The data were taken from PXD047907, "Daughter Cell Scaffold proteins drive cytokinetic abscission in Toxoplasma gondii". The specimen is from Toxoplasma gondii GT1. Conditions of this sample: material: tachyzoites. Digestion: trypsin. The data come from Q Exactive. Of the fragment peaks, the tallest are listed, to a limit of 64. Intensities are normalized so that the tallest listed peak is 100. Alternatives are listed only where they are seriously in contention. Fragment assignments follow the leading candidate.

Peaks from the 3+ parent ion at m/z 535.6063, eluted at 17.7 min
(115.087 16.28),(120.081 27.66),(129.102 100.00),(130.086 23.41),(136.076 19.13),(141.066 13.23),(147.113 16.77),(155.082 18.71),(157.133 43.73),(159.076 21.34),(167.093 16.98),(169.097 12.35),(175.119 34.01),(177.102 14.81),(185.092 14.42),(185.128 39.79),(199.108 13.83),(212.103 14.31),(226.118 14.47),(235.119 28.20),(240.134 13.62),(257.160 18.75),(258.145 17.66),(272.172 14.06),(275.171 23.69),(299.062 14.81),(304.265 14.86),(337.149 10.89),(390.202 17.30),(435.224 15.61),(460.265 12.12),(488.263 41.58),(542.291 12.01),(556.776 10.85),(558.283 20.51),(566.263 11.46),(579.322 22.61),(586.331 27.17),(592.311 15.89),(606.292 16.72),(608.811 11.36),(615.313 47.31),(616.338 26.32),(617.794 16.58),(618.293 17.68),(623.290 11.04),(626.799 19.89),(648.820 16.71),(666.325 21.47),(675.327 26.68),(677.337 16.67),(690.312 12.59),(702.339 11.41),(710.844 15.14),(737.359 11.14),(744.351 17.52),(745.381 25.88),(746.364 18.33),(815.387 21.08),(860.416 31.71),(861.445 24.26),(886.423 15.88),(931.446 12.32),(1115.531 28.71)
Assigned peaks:
  147.113 y1
  275.171 y2
  390.202 y3
  558.283 y5
  615.313 y6
  744.351 y7
  815.387 y8
  886.423 y9
  1115.531 y11
  626.799 y12^2+
  675.327 y13^2+
  710.844 y14^2+
  746.364 y15^2+
  185.128 b2
  129.102 y1-H2O
  130.086 y1-NH3
  257.160 y2-H2O
  258.145 y2-NH3
  617.794 y12-H2O^2+
  666.325 y13-H2O^2+
  737.359 y15-H2O^2+
  157.133 a2
  226.118 internal GPA
  240.134 internal AAP
  618.293 y12-H2O^2+ iso1
Plausible peptides:
1. LAAPHTQAAEGPADQK 0.99
Modifications: none | Theoretical neutral mass: 1603.7954 Da | Error: +1.0 ppm | Share of listed intensity explained: 47% | Backbone bonds with an ion: 13 of 15 | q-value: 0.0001 | Protein match: DUF1764 domain-containing protein (TGGT1_306195, S7VWM6) | Protein positions: 117-132 | Taxon: Toxoplasma gondii | Neutral mass: 1603.797 Da | Residues whose order the peaks leave open: T6-Q7, P12-A13